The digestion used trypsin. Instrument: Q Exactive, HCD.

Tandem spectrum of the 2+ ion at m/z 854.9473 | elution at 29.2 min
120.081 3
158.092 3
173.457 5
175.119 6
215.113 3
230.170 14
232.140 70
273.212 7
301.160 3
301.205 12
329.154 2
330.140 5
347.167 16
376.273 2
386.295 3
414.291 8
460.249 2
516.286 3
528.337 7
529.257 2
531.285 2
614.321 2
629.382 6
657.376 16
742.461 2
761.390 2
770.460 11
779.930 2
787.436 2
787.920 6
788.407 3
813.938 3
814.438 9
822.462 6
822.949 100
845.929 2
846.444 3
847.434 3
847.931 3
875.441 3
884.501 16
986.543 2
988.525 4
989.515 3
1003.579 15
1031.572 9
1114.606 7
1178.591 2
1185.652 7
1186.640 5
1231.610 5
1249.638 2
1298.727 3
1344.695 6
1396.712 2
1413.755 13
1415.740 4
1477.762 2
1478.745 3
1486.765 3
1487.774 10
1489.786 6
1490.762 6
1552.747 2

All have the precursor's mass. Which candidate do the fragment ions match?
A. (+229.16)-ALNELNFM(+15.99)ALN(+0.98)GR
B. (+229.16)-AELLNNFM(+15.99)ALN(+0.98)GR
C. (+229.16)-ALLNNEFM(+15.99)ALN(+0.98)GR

A: (+229.16)-ALNELNFM(+15.99)ALN(+0.98)GR.

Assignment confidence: high, 99%
Annotation:
120.081	imm. F
158.092	y1-NH3+
175.119	y1+
215.113	y2-NH3+
230.170	cleaved tag
232.140	y2+
273.212	a1+
301.205	b1+
329.154	y3-H2O+
330.140	y3-NH3+
347.167	y3+
386.295	a2+
414.291	b2+
460.249	y4+
528.337	b3+
531.285	y5+
614.321	y6-CH4SO+
629.382	a4+
657.376	b4+
742.461	a5+
761.390	y7-CH4SO+
770.460	b5+
822.949	prec-CH4SO++
875.441	y8-CH4SO+
884.501	b6+
988.525	y9-CH4SO+
1003.579	a7+
1031.572	b7+
1114.606	b8-CH4SO+
1185.652	b9-CH4SO+
1231.610	y11-CH4SO+
1249.638	b9+
1298.727	b10-CH4SO+
1344.695	y12-CH4SO+
1413.755	b11-CH4SO+
1477.762	b11+